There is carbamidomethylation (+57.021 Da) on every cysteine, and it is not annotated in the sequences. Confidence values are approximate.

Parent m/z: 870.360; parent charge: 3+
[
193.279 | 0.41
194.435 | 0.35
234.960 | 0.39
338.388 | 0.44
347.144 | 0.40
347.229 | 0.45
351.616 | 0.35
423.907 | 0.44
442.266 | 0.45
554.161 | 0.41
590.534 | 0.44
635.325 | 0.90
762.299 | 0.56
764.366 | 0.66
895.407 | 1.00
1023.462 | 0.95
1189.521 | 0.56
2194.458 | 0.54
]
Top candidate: DQGQCGSCWAFSTTGAMEGQQFR
P(correct): 0.60
Observed mass: 2608.058 Da
Peak assignments: 635.325 = y5, 764.366 = y6, 895.407 = y7, 1023.462 = y9

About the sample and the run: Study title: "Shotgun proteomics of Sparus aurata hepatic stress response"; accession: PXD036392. The biological source of the sample is Sparus aurata. Experimental condition: material: liver; trial: overcrowding; time: 54 days. The proteins had been digested by trypsin. These spectra were measured on Q Exactive.